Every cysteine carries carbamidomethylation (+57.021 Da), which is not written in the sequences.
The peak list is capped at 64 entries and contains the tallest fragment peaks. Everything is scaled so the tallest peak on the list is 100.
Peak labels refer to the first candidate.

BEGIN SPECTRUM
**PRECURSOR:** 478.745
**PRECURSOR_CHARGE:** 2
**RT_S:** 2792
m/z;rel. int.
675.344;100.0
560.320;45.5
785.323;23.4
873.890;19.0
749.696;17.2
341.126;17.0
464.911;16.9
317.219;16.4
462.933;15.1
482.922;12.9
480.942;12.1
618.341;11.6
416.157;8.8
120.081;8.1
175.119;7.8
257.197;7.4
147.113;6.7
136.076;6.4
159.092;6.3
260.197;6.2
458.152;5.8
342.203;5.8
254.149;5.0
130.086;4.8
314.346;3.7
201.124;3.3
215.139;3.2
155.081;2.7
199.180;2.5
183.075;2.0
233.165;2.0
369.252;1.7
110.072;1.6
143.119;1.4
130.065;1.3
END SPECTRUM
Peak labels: 147.113 -> y1 +K; 260.197 -> y2 +L; 317.219 -> y3 +G; 560.320 -> y5 +GW; 675.344 -> y6 +D; 183.075 -> b2 +[Gln->pyro-Glu]-QA; 130.086 -> y1-NH3; 155.081 -> a2; 254.149 -> a3; 416.157 -> internal DGWG; 159.092 -> immonium W
Candidate: [Gln->pyro-Glu]-QAVDGWGLK (0.99)
Calculated monoisotopic mass: 955.4763 Da | Explained intensity: 50% | Observed mass: 955.475 Da

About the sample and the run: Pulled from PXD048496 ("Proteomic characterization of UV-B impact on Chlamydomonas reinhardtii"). Source organism: Chlamydomonas reinhardtii. The proteins were cleaved with trypsin. The mass spectrometer was Q Exactive HF.